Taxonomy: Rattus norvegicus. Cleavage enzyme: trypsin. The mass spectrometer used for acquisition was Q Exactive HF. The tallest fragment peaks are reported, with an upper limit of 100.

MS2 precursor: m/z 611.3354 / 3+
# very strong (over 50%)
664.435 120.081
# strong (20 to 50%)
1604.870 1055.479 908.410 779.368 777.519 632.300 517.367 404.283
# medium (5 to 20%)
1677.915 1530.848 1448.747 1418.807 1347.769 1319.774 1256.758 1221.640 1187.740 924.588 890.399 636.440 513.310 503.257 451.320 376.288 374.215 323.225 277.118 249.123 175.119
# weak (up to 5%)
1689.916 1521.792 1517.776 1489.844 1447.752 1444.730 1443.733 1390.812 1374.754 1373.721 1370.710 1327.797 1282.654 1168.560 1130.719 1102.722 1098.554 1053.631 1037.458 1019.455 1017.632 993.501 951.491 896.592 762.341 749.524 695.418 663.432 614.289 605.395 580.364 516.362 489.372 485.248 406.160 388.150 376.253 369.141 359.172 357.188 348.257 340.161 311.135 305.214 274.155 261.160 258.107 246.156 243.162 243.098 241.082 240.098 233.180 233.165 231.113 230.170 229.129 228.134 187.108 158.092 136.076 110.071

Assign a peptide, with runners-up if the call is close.
(+304.21)-VLFLFEFEEQAR, high, 99%

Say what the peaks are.
120.081 -> imm F | 158.092 -> y1-NH3 | 175.119 -> y1 | 229.129 -> y2-NH3 | 233.165 -> LF-CO internal | 240.098 -> EQ-H2O internal | 246.156 -> y2 | 249.123 -> FE-CO internal | 258.107 -> EQ internal | 261.160 -> LF internal | 277.118 -> FE internal | 305.214 -> whole tag | 357.188 -> y3-NH3 | 374.215 -> y3 | 376.288 -> a1 | 388.150 -> EFE-H2O internal | 404.283 -> b1 | 406.160 -> EFE internal | 485.248 -> y4-H2O | 489.372 -> a2 | 503.257 -> y4 | 517.367 -> b2 | 614.289 -> y5-H2O | 632.300 -> y5 | 636.440 -> a3 | 664.435 -> b3 | 749.524 -> a4 | 762.341 -> y6-NH3 | 777.519 -> b4 | 779.368 -> y6 | 890.399 -> y7-H2O | 896.592 -> a5 | 908.410 -> y7 | 924.588 -> b5 | 1053.631 -> b6 | 1055.479 -> y8 | 1168.560 -> y9

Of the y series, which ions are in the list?
y1, y2, y3, y4, y5, y6, y7, y8 and y9.

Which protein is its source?
Elongator complex protein 1 (Elp1, Q8VHU4), residues 1241 to 1252 (shared; other genes: 1).